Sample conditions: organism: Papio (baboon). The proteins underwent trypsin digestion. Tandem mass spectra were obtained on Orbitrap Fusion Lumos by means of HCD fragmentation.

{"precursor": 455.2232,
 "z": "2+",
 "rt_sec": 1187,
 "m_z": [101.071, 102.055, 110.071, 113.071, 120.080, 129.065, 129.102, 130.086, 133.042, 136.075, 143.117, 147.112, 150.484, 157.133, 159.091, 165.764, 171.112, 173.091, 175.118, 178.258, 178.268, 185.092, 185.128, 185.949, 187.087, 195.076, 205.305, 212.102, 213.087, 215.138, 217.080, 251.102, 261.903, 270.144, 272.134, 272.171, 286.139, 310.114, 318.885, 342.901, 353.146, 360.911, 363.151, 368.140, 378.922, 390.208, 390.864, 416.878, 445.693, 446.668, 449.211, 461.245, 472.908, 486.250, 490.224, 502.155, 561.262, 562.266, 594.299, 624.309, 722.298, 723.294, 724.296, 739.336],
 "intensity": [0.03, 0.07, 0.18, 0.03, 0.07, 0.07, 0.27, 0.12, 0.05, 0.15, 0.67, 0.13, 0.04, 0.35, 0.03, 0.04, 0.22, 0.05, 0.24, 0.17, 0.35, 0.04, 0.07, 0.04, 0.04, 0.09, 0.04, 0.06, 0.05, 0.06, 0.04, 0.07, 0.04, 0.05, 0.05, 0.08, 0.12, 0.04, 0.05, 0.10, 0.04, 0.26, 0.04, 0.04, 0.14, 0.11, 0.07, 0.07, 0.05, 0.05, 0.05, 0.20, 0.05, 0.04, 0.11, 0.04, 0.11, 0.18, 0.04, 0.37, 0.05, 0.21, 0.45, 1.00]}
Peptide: AVDYATNR
Chance of being right: 99%
Modifications: none | Monoisotopic mass: 908.4352 Da | Error: -3.7 ppm | Matched intensity: 38% | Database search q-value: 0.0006 | Neutral mass: 908.432 Da
Interpreted peaks: {"175.118": "y1", "390.208": "y3", "461.245": "y4", "624.309": "y5", "739.336": "y6", "171.112": "b2", "286.139": "b3", "272.134": "y2-17", "143.117": "a2", "136.075": "imm Y"}